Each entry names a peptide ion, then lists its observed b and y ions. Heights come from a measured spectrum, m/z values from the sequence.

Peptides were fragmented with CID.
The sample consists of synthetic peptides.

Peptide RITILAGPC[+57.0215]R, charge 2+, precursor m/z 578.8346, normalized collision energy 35
1000.561 : 100 <y9+>
560.261 : 93 <y5+>
725.467 : 91 <b7+>
668.445 : 85 <b6+>
887.477 : 67 <y8+>
597.408 : 51 <b5+>
982.550 : 49 <b9+>
489.224 : 31 <y4+>
673.345 : 29 <y6+>
484.324 : 26 <b4+>
786.429 : 25 <y7+>
432.202 : 17 <y3+>
175.119 : 17 <y1+>
371.240 : 9 <b3+>
270.192 : 5 <b2+>
444.242 : 4 <y8++>
363.237 : 4 <b7++>
822.520 : 4 <b8+>
411.763 : 4 <b8++>
393.718 : 4 <y7++>
335.150 : 3 <y2+>
337.176 : 2 <y6++>
299.208 : 2 <b5++>

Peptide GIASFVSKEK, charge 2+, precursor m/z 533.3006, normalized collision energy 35
448.248 : 100 <y8++>
895.488 : 69 <y8+>
824.451 : 52 <y7+>
590.351 : 45 <y5+>
737.419 : 37 <y6+>
491.282 : 36 <y4+>
919.488 : 18 <b9+>
412.729 : 17 <y7++>
171.113 : 13 <b2+>
242.150 : 11 <b3+>
504.790 : 9 <y9++>
404.250 : 9 <y3+>
276.155 : 8 <y2+>
575.319 : 6 <b6+>
476.250 : 6 <b5+>
790.446 : 5 <b8+>
329.182 : 5 <b4+>
369.213 : 4 <y6++>
662.351 : 3 <b7+>
295.679 : 1 <y5++>
460.248 : 1 <b9++>

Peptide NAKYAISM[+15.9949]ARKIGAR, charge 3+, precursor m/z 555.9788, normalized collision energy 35
676.877 : 100 <y12++>
595.345 : 43 <y11++>
503.285 : 27 <y9++>
740.924 : 20 <y13++>
544.357 : 15 <y5+>
477.246 : 12 <b4+>
386.251 : 6 <y7++>
746.409 : 5 <b14++>
548.283 : 3 <b5+>
175.119 : 3 <y1+>
314.182 : 3 <b3+>
559.827 : 3 <y10++>
776.443 : 3 <y14++>
416.262 : 2 <y4+>
710.890 : 2 <b13++>
186.087 : 2 <b2+>
661.367 : 2 <b6+>
748.399 : 1 <b7+>
303.178 : 1 <y3+>
682.379 : 1 <b12++>
918.530 : 1 <y8+>
700.458 : 1 <y6+>
246.156 : 1 <y2+>
895.434 : 1 <b8+>
331.187 : 1 <b6++>
771.495 : 1 <y7+>
239.126 : 1 <b4++>
966.471 : 1 <b9+>
1005.562 : 1 <y9+>

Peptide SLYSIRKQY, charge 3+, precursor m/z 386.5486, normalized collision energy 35
479.261 : 100 <y7++>
201.123 : 15 <b2+>
182.081 : 5 <y1+>
397.730 : 4 <y6++>
364.187 : 3 <b3+>
535.803 : 2 <y8++>
488.782 : 2 <b8++>
354.214 : 2 <y5++>
310.140 : 1 <y2+>
451.219 : 1 <b4+>
424.753 : 1 <b7++>
438.235 : 1 <y3+>
594.336 : 1 <y4+>
360.706 : 1 <b6++>
794.452 : 1 <y6+>
564.303 : 1 <b5+>
707.420 : 1 <y5+>
720.404 : 1 <b6+>
848.499 : 1 <b7+>